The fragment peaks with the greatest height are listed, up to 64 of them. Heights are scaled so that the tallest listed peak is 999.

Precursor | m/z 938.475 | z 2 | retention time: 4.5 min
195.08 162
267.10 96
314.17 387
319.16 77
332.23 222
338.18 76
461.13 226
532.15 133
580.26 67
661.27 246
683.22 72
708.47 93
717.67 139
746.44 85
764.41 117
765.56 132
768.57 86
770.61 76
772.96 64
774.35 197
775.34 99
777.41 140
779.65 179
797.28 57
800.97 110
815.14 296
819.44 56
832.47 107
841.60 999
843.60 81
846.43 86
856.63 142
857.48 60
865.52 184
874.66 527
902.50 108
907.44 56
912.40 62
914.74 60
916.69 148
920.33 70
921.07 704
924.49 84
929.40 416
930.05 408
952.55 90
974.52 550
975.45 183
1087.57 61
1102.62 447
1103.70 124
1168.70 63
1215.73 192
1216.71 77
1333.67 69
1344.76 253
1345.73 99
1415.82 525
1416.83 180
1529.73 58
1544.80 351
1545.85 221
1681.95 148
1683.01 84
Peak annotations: none
Potential peptides: no confident match

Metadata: Sample origin: Homo sapiens. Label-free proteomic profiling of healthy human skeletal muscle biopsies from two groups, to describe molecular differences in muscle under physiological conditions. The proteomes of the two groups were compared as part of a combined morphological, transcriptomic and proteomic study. Sample conditions: material: skeletal muscle biopsy; clinical group: healthy (no neuromuscular disorder); extract: whole tissue protein lysate, tryptic digest. Digestion: trypsin. Tandem mass spectra were obtained on Orbitrap Fusion Lumos by means of HCD fragmentation. Fragment tolerance: 0.5 m/z.